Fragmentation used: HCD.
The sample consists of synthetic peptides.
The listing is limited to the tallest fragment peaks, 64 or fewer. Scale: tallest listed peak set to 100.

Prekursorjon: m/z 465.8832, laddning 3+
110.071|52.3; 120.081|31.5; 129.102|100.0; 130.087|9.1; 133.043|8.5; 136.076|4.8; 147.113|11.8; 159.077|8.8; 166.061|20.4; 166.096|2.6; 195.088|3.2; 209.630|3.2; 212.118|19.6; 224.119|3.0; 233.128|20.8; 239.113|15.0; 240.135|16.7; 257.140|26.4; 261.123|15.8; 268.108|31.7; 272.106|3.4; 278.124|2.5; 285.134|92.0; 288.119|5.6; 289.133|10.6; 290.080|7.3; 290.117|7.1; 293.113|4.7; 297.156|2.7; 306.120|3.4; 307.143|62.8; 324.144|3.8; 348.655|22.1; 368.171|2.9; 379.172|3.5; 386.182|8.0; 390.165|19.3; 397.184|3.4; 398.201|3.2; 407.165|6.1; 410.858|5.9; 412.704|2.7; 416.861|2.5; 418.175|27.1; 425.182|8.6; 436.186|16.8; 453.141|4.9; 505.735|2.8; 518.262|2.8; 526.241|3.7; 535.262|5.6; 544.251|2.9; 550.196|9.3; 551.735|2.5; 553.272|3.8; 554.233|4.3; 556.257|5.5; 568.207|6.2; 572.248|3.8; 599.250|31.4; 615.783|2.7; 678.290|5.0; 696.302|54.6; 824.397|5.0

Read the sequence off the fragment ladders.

Neutral precursor mass: 1394.628 Da, from m/z 465.8832 at charge 3+.

y series (read from the C-terminus; start 19.018, water plus a proton):
y1 147.113: +128.095 = K
y2 307.143: +160.030 = C(+57.02)
y3 436.186: +129.043 = E
y4 599.250: +163.064 = Y
y5 696.302: +97.052 = P
y6 824.397: +128.095 = K
Subtracting the last y ion from MH+: 571.24 = residues not identified by this step

Reading the b ions from the N-terminus, with a proton (1.007) as the start:
b2 285.134: +284.127 = possibly F + H
b3 386.182: +101.048 = T
b? 572.248: +186.066 = possibly W, or A + D, or E + G

Reading, N- to C-terminus: [gap 284.127]T[gap 186.066]KPYEC(cam)K (unresolved stretches are given as masses).

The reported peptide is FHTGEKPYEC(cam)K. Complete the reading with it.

284.127 Da is FH, whose residues add up to 284.127.
186.066 Da is GE, whose residues add up to 186.064.
Total: 1394.629 Da calculated, 1394.628 Da from the precursor.

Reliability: 99%
Annotation:
110.071: imm. H
120.081: imm. F
129.102: y1-18
130.087: y1-17
133.043: imm. C(cam)
136.076: imm. Y
147.113: y1
159.077: TG internal
233.128: PY-28 internal
239.113: HT internal
257.140: a2
261.123: PY internal
285.134: b2
288.119: TGE internal
289.133: y2-18
290.080: EC(cam) internal
290.117: y2-17
293.113: YE internal
307.143: y2
348.655: y5^2+
368.171: b3-18
386.182: b3
390.165: PYE internal
412.704: y6^2+
416.861: y10^3+
418.175: y3-18
425.182: HTGE internal
436.186: y3
453.141: YEC(cam) internal
505.735: y8^2+
518.262: EKPY internal
544.251: a5
550.196: PYEC(cam) internal
554.233: b5-18
556.257: y9^2+
572.248: b5
599.250: y4
615.783: y10-18^2+
678.290: y5-18
696.302: y5
824.397: y6